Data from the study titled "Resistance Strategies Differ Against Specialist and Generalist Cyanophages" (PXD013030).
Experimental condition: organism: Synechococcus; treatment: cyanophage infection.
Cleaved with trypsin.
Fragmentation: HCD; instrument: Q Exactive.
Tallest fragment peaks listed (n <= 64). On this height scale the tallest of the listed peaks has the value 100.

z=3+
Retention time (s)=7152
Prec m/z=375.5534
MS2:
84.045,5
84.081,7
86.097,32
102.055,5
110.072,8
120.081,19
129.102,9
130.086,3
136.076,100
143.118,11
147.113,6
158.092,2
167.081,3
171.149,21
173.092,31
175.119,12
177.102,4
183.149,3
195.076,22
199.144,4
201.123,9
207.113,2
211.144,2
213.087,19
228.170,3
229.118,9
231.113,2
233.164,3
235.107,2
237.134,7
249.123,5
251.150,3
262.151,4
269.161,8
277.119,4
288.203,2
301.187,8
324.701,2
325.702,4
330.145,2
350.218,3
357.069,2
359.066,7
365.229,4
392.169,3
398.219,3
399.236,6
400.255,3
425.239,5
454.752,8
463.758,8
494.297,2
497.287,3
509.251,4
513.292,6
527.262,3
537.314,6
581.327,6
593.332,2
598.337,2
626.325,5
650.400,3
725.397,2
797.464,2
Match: VVEFLHVKPG, near certain
Modified residues: none | Precursor mass error: -0.5 ppm | Bonds covered: 8 of 9 | Specificity: one end was not made by the enzyme | Residues whose order the peaks leave open: P9-G10
Labelled peaks: [(84.045, "imm E-H2O"), (84.081, "imm K-NH3"), (86.097, "imm L/I"), (102.055, "imm E"), (110.072, "imm H"), (120.081, "imm F"), (171.149, "a2+"), (173.092, "y2+"), (199.144, "b2+"), (269.161, "y5++"), (301.187, "y3+"), (325.702, "y6++"), (350.218, "int LHV"), (365.229, "int HVK"), (398.219, "int FLH"), (399.236, "y7++"), (400.255, "y4+"), (454.752, "y8-H2O++"), (463.758, "y8++"), (497.287, "int FLHV"), (513.292, "y9++"), (527.262, "int EFLH"), (537.314, "y5+"), (650.400, "y6+"), (725.397, "b6+"), (797.464, "y7+")]